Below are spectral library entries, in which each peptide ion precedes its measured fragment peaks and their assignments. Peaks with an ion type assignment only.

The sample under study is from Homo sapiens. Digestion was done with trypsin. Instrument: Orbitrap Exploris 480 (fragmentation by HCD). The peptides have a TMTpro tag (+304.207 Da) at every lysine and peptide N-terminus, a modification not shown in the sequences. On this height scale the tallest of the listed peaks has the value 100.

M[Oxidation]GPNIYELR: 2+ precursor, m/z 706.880
112.087 12 immonium R-17
136.076 41 immonium Y
158.093 28 y1-17
175.119 100 y1
269.124 11 internal GPN
271.177 18 y2-17
288.203 84 y2
305.215 46 tag ion
325.187 7 internal PNI
382.208 11 internal GPNI
406.195 5 internal IYE
417.244 4 y3
445.273 11 b2-64
452.250 9 b1
509.270 7 b2
563.279 6 y4-17
580.310 12 y4
617.291 4 internal PNIYE
656.370 29 b4-64
674.881 68 precursor-64^2
693.395 9 y5
720.368 15 b4
769.452 20 b5-64
790.411 11 y6-17
833.454 8 b5
904.487 20 y7
944.485 9 y8-17
961.510 53 y8
1061.559 12 b7-64
Estimated probability: 99%

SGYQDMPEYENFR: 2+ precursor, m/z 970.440
112.087 12 immonium R-17
120.081 9 immonium F
136.076 37 immonium Y
158.093 13 y1-17
175.119 53 y1
199.108 9 internal PE-28
227.102 31 internal PE
244.093 15 internal QD
265.119 5 internal EY-28
293.114 9 internal EY
305.161 8 y2-17
305.215 19 tag ion
322.188 13 y2
349.151 4 internal GYQ
358.142 4 internal MPE
364.252 7 a1
390.166 14 internal PEY
392.247 22 b1
407.156 9 internal YQD
419.204 14 y3-17
436.230 37 y3
449.268 11 b2
464.179 6 internal GYQD
519.208 21 internal PEYE
536.202 4 internal EYEN
565.274 5 y4
584.337 14 a3
612.331 13 b3
633.252 11 internal PEYEN
711.314 5 y5-17
728.335 37 y5
740.390 11 b4
780.318 4 internal PEYENF
855.416 50 b5
857.377 4 y6
937.407 12 y7-17
954.430 31 y7
986.451 20 b6
1067.471 5 y8-18
1068.454 14 y8-17
1085.471 100 y8
1183.482 4 y9-17
1200.497 9 y9
1212.555 6 b8
1328.558 5 y10
1329.566 7 y10+i
1548.649 8 y12
Estimated probability: 99%

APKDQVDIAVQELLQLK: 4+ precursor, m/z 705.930
305.215 31 tag ion
376.252 26 b1
451.320 99 y1
510.821 12 b4^2
564.404 43 y2
574.850 13 b5^2
675.437 14 y3-17
681.896 100 b7^2
692.462 13 y3
738.440 24 b8^2
738.942 25 b8^2+i
773.958 83 b9^2
823.492 20 b10^2
Estimated probability: 99%

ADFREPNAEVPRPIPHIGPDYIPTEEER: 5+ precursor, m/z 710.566
110.072 27 immonium H
120.081 12 immonium F
136.076 21 immonium Y
155.082 9 internal GP
158.093 3 y1-17
171.113 8 internal IG
175.119 23 y1
199.108 4 internal PT
207.124 4 internal PH-28
212.103 5 internal PN
213.087 16 internal PD
235.119 6 internal PH
270.109 18 internal GPD
304.162 12 y2
305.215 15 tag ion
348.257 4 a1
376.151 5 internal PDY
376.252 5 b1
380.677 8 y6^2
383.193 4 internal IGPD
397.728 4 b4^2
433.205 4 y3
491.279 48 b2
562.245 6 y4
633.013 23 b14^3
663.295 16 y5
665.367 4 b15^3
667.837 10 b9^2
717.372 3 b10^2
742.337 5 y6-18
743.325 5 y6-17
760.348 100 y6
767.753 5 b18^3
838.446 16 b20^3
873.429 7 y7
883.472 4 b13-18^2
1036.494 8 y8
1248.581 3 y10
1305.593 8 y11
Estimated probability: 99%

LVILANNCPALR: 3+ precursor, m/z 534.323
112.087 3 immonium R-17
158.092 4 y1-17
169.097 7 internal PA
175.119 20 y1
186.087 5 internal AN
229.093 5 internal NN
271.176 5 y2-17
272.107 5 internal CPA
288.203 4 y2
305.215 19 tag ion
390.304 19 a1
418.299 68 b1
439.266 8 y4-17
456.293 21 y4
489.371 6 a2
517.367 100 b2
559.302 11 y5
602.455 7 a3
630.451 52 b3
673.345 13 y6
743.534 11 b4
770.361 7 y7-17
787.387 16 y7
841.397 5 y8-17
858.421 14 y8
954.481 3 y9-17
Estimated probability: 99%

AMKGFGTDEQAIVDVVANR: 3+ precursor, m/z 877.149
112.087 5 immonium R-17
120.081 14 immonium F
158.093 9 y1-17
159.077 3 internal GT
175.119 46 y1
186.087 4 internal AN
187.108 3 internal VD-28
215.102 3 internal VD
240.098 3 internal EQ-18
258.108 3 internal EQ
272.135 13 y2-17
289.162 6 y2
305.215 26 tag ion
314.172 7 internal VDV
328.185 3 internal IVD
343.173 8 y3-17
348.257 10 a1
360.199 16 y3
376.252 31 b1
399.223 3 internal AIVD
442.239 3 y4-17
459.268 15 y4
470.297 3 b3^2
479.296 4 a2
498.809 4 b4^2
507.293 15 b2
541.307 5 y5-17
558.336 100 y5
572.346 6 b5^2
600.853 4 b6^2
651.375 4 b7^2
656.336 8 y6-17
673.362 22 y6
708.894 11 b8^2
772.431 19 y7
837.443 15 b10^2
872.962 14 b11^2
885.514 13 y8
929.495 4 b12^2
956.552 18 y9
1067.587 7 y10-17
1084.612 13 y10
1195.648 6 y11-18
1213.653 39 y11
1328.679 8 y12
1429.719 5 y13
1486.749 14 y14
1690.836 14 y16
Estimated probability: 99%